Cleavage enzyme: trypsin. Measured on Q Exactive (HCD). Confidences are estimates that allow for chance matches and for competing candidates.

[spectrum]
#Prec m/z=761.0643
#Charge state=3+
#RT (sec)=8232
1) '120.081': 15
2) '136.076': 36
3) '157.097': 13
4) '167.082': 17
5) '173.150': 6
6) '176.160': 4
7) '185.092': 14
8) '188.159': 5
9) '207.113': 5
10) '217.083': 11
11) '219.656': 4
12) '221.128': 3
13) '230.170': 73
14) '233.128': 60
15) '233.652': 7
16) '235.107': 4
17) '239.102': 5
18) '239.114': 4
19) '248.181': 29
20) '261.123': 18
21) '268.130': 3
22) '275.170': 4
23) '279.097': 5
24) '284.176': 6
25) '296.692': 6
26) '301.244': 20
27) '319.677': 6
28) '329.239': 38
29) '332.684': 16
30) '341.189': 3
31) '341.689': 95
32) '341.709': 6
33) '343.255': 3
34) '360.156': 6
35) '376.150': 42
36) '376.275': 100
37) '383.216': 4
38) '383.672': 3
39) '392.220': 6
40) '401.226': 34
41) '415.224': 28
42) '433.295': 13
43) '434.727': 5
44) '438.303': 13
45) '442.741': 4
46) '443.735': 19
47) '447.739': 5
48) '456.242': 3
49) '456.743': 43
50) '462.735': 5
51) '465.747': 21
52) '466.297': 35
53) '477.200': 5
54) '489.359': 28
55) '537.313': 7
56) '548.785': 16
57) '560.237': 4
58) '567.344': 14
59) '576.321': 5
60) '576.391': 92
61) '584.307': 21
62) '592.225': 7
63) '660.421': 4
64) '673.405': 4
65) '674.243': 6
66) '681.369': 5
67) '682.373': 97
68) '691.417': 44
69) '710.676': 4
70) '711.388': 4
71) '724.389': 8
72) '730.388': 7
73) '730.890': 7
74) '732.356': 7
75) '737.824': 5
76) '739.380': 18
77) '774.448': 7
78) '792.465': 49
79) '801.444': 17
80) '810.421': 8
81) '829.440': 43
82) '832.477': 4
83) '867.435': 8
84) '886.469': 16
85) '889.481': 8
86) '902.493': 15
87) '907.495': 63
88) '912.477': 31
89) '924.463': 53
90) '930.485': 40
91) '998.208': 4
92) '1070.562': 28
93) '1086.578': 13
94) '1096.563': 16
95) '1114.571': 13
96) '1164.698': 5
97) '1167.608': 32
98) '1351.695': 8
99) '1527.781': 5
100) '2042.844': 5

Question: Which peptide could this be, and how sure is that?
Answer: [TMT6plex]-VHTDFTPSPYDTDSLK[TMT6plex]
Conf.: very strong, 99%
Other candidates: nothing close

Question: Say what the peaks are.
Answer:
mz,ion
376.28,y1
682.37,b4
341.69,b4^2+
576.39,y3
230.17,cleaved tag
907.50,y6
233.13,PY-28 internal
792.47,y5
691.42,y4
456.74,b6-18^2+
829.44,b5
376.15,PYD internal
930.49,b6
329.24,b1
136.08,Y immonium
466.30,b2
1167.61,y8
912.48,b6-18
415.22,b5^2+
1070.56,y7
489.36,y2
584.31,y8^2+
465.75,b6^2+
301.24,a1
261.12,PY internal
801.44,a5
167.08,PS-18 internal
1096.56,b8-18
332.68,b4-18^2+
548.79,b8-18^2+
120.08,F immonium
902.49,a6
567.34,b3
185.09,PS internal
438.30,a2
157.10,PS-28 internal
1086.58,a8
1114.57,b8
217.08,TD internal
1351.70,y10
889.48,y6-18
774.45,y5-18
233.65,b2^2+
592.23,PYDTD internal
284.18,b3^2+
279.10,YD internal
477.20,PYDT internal
560.24,PSPYD internal
673.41,y4-18
275.17,b3-18^2+
239.11,HT internal

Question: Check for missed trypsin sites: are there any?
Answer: It has none.

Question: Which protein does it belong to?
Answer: SAM domain-containing protein SAMSN-1 (SAMSN1, Q9NSI8), residues 170 to 185; number of other genes with the same peptide: 1.

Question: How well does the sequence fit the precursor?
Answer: The theoretical m/z is 761.0633, which gives an error of +1.4 ppm.